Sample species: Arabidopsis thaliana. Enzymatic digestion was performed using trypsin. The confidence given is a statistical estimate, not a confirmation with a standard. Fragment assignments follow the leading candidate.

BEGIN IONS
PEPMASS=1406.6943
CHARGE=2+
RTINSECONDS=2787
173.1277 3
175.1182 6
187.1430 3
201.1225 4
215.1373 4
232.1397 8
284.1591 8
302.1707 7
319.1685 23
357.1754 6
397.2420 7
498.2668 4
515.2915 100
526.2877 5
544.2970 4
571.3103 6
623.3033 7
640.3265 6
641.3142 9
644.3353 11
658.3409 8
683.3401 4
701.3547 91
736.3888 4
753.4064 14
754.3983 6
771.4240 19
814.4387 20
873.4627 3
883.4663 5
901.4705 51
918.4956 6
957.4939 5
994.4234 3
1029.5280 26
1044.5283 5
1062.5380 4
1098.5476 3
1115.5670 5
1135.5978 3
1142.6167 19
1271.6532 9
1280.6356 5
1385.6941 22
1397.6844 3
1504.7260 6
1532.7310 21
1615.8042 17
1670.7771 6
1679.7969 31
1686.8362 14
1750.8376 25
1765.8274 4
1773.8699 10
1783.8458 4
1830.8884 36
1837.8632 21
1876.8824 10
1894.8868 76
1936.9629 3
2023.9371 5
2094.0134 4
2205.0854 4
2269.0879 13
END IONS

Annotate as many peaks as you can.
175.1182 y1 +R
232.1397 y2 +G
319.1685 y3 +S
515.2915 y5 +PV
644.3353 y6 +E
701.3547 y7 +G
814.4387 y8 +I
901.4705 y9 +S
1029.5280 y10 +Q
1142.6167 y11 +L
1271.6532 y12 +E
1385.6941 y13 +N
1532.7310 y14 +M[Oxidation]
1679.7969 y15 +F
1750.8376 y16 +A
1837.8632 y17 +S
1894.8868 y18 +G
2269.0879 y21 +NLF
201.1225 b2 +SL
302.1707 b3 +T
544.2970 b5 +LE
658.3409 b6 +N
771.4240 b7 +L
918.4956 b8 +F
1062.5380 b10 +GS
1280.6356 b12 +AF
1670.7771 b15 +M[Oxidation]NE
1783.8458 b16 +L
498.2668 y5-NH3
683.3401 y7-H2O
883.4663 y9-H2O
1615.8042 y15-CH4SO
1686.8362 y16-CH4SO
1773.8699 y17-CH4SO
1830.8884 y18-CH4SO
1876.8824 y18-H2O
2023.9371 y19-H2O
2205.0854 y21-CH4SO
284.1591 b3-H2O
397.2420 b4-H2O
526.2877 b5-H2O
640.3265 b6-H2O
641.3142 b6-NH3
753.4064 b7-H2O
754.3983 b7-NH3
957.4939 b9-H2O
1044.5283 b10-H2O
1115.5670 b11-H2O
1765.8274 b16-H2O
2094.0134 b19-H2O
173.1277 a2
1397.6844 precursor-H2O++
187.1430 int LT-CO
215.1373 int LT
357.1754 int LEN

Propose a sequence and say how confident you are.
SLTLENLFGSAFM[Oxidation]NELQSIGEPVSGR, probability 0.99

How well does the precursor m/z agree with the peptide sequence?
Using the theoretical m/z of 1406.6947, one obtains an error of -0.3 ppm.

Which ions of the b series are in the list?
b2, b3, b5, b6, b7, b8, b10, b12, b15 and b16.

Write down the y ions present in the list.
y1, y2, y3, y5, y6, y7, y8, y9, y10, y11, y12, y13, y14, y15, y16, y17, y18 and y21.